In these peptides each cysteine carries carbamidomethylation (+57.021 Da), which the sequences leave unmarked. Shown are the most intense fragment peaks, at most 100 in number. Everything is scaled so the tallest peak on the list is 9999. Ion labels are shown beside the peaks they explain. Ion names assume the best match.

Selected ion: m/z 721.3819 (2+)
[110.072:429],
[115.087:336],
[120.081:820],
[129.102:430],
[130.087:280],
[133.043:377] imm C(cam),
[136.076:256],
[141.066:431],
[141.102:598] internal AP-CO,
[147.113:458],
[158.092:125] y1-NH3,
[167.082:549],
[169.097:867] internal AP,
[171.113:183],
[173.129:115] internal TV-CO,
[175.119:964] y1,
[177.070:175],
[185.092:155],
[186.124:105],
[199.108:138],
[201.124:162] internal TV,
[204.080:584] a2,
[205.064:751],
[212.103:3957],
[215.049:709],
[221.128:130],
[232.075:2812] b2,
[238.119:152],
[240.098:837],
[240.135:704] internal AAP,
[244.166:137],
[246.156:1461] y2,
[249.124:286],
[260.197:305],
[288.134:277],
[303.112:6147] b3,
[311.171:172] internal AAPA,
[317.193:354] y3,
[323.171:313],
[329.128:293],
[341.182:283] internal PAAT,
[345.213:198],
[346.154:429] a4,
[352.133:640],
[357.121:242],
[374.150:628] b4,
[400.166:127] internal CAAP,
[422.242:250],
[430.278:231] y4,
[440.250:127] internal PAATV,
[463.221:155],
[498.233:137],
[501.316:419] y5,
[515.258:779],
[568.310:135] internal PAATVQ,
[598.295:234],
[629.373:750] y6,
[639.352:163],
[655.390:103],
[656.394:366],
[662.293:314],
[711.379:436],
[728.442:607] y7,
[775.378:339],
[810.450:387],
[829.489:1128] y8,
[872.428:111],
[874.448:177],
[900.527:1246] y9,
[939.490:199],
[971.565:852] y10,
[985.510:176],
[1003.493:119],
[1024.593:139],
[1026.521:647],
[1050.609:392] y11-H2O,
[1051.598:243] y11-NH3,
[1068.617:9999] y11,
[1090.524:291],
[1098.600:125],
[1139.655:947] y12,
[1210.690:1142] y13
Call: ACAAPAATVQALAAR
Estimated probability: 0.99
Alternatives: -
PTMs: only the fixed ones
Theoretical neutral mass: 1440.7507 Da
Intensity explained: 64%
Backbone bonds with an ion: 13 of 14
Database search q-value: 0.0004
Neutral mass: 1440.749 Da
Order taken from the database: A1-C2

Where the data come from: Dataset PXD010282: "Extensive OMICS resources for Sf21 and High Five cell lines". Species listed for the study: Spodoptera frugiperda and Trichoplusia ni. Recorded for this sample: strain: Sf21; material: cells; extract: tryptic peptides, high pH reversed-phase prefractionated; method: MaxQuant Andromeda peak list, HCD FTMS. Proteolysis: trypsin. Fragment m/z values are singly charged equivalents where a charge could be assigned, and as recorded otherwise.